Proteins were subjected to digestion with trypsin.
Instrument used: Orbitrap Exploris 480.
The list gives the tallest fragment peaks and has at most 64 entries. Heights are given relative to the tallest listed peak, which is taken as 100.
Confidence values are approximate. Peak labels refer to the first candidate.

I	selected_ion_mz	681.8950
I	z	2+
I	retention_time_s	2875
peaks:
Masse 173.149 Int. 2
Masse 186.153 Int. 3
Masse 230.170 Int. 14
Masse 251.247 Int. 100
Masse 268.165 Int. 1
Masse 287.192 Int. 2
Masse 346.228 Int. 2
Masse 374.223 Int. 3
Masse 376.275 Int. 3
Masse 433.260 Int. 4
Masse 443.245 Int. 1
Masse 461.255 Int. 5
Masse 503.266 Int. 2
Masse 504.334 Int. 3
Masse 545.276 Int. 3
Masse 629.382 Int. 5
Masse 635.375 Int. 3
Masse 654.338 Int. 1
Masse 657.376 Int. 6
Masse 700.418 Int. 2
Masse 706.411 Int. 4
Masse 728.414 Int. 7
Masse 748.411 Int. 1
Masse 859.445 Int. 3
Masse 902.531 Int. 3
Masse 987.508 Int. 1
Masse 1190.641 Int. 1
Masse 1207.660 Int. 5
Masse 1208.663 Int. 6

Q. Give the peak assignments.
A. y1 +K[TMT6plex] = 376.275, y2 +Q = 504.334, y3 +M = 635.375, y4 +A = 706.411, y6 +PV = 902.531, b1 +[TMT6plex]-G = 287.192, b2 +S = 374.223, b3 +S = 461.255, b5 +PV = 657.376, b6 +A = 728.414, b7 +M = 859.445, b8 +Q = 987.508, b3-H2O = 443.245, a2 = 346.228, a3 = 433.260, a5 = 629.382, a6 = 700.418, int. PVA = 268.165, intact tag = 230.170

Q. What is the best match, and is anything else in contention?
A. [TMT6plex]-GSSPVAMQK[TMT6plex]
Confidence: confident, 99%
Other possibilities: none